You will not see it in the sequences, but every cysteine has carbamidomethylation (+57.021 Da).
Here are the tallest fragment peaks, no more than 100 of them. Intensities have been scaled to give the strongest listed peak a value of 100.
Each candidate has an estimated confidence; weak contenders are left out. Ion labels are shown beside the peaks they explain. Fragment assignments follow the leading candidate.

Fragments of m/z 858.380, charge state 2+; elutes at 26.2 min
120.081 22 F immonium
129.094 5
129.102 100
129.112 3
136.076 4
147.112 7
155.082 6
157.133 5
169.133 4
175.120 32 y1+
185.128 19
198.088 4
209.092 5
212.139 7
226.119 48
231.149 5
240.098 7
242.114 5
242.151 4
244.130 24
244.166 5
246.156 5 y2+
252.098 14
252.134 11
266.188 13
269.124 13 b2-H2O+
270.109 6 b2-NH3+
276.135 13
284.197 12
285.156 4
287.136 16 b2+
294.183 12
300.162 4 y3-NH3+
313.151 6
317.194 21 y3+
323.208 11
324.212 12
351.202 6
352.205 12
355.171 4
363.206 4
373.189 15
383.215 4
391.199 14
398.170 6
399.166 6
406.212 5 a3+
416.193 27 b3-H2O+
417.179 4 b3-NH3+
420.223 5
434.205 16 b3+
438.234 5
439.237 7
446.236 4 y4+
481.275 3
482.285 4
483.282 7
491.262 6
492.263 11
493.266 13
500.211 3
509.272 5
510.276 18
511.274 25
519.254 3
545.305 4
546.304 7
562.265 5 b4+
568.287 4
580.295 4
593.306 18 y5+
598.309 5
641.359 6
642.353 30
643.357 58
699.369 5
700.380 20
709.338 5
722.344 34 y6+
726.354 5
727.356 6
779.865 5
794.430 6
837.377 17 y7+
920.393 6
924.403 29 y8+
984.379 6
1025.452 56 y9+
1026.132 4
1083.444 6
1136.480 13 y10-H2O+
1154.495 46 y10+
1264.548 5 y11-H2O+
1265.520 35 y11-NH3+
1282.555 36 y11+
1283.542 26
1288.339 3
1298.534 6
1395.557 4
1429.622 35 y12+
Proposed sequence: [Carbamyl]-DKFQETSDEFEAAR [99%]
Elemental formula: C72H106N20O29
Intensity explained: 39%
Cleavages seen: 12 of 13
Protein's organism: Homo sapiens
Measured neutral mass: 1714.745 Da

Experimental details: Material from Homo sapiens was analysed. For digestion, trypsin was used. How were the ions fragmented? By HCD.